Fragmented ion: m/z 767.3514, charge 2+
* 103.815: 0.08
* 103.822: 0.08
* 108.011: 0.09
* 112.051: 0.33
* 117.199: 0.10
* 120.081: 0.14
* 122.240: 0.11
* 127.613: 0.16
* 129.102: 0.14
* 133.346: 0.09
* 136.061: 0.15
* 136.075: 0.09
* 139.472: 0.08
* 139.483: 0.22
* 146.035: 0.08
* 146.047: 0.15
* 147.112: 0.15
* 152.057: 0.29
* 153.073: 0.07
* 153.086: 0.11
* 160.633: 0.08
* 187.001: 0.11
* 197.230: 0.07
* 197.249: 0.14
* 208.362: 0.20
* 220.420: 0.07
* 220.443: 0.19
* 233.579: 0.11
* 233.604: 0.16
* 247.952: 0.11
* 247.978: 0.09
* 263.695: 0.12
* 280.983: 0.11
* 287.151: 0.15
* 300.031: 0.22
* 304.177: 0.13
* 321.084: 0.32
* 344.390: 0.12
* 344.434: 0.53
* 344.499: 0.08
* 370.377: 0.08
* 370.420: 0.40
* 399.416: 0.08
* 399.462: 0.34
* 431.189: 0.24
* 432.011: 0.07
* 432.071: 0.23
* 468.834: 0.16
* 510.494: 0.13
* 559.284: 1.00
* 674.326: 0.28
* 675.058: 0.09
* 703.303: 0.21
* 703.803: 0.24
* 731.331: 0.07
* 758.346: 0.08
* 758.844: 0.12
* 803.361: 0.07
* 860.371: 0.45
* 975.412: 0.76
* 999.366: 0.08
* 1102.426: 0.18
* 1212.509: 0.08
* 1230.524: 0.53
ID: FRPGTDEGDYQVK with a sodium ion in place of a proton (+21.982 Da); the site is not settled
Chance of being right: 0.40
Runners-up: nothing close
Ion assignments:
120.081,imm. F
129.102,y_1-H2O
136.075,imm. Y
147.112,y_1
287.151,b_2-NH3
304.177,b_2
674.326,b_6
731.331,y_6
758.346,parent-H2O++
758.844,parent-NH3++
803.361,b_7
860.371,y_7
975.412,y_8
1212.509,y_11-H2O
1230.524,y_11

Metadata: Recorded for this sample: material: cell-free expression reaction (PURE system); time: 16 h at 37 °C; extract: tryptic digest. Enzyme: trypsin. For these measurements the instrument was Q Exactive.